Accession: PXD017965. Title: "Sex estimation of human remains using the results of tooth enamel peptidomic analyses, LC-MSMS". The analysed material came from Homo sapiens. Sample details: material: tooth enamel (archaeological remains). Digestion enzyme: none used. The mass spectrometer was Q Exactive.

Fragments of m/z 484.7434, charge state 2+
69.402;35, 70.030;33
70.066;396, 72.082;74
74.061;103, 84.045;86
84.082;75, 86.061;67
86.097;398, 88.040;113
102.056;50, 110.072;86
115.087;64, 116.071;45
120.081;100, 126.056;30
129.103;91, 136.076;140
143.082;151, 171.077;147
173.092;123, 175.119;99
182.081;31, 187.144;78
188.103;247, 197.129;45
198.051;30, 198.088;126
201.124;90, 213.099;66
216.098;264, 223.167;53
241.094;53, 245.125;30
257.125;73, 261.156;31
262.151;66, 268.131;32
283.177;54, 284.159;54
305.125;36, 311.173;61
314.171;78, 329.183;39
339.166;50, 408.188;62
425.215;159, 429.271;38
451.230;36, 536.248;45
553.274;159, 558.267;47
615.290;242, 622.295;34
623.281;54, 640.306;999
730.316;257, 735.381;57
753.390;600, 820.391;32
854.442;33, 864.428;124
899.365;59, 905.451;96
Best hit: NTLSQYSR
Confidence: secure
PTMs: none | Monoisotopic mass: 967.4723 Da | Intensity explained: 54% | Bonds covered: 7 of 7 | Neutral mass: 967.472 Da | Order not fixed by the main ion series: none
Peak assignments:
69.402;35 (unknown), 70.030;33 (unknown)
70.066;396 (unknown), 72.082;74 (unknown)
74.061;103 (immonium T), 84.045;86 (immonium Q-NH3)
84.082;75 (unknown), 86.061;67 (unknown)
86.097;398 (immonium L/I), 88.040;113 (unknown)
102.056;50 (unknown), 110.072;86 (unknown)
115.087;64 (unknown), 116.071;45 (unknown)
120.081;100 (unknown), 126.056;30 (unknown)
129.103;91 (unknown), 136.076;140 (immonium Y)
143.082;151 (unknown), 171.077;147 (unknown)
173.092;123 (unknown), 175.119;99 (y1)
182.081;31 (unknown), 187.144;78 (unknown)
188.103;247 (a2), 197.129;45 (unknown)
198.051;30 (unknown), 198.088;126 (b2-H2O)
201.124;90 (internal LS), 213.099;66 (unknown)
216.098;264 (b2), 223.167;53 (unknown)
241.094;53 (unknown), 245.125;30 (y2-NH3)
257.125;73 (unknown), 261.156;31 (unknown)
262.151;66 (y2), 268.131;32 (unknown)
283.177;54 (unknown), 284.159;54 (unknown)
305.125;36 (unknown), 311.173;61 (b3-H2O)
314.171;78 (unknown), 329.183;39 (b3)
339.166;50 (unknown), 408.188;62 (y3-NH3)
425.215;159 (y3), 429.271;38 (unknown)
451.230;36 (unknown), 536.248;45 (y4-NH3)
553.274;159 (y4), 558.267;47 (unknown)
615.290;242 (unknown), 622.295;34 (y5-H2O)
623.281;54 (y5-NH3), 640.306;999 (y5)
730.316;257 (unknown), 735.381;57 (y6-H2O)
753.390;600 (y6), 820.391;32 (unknown)
854.442;33 (y7), 864.428;124 (unknown)
899.365;59 (unknown), 905.451;96 (unknown)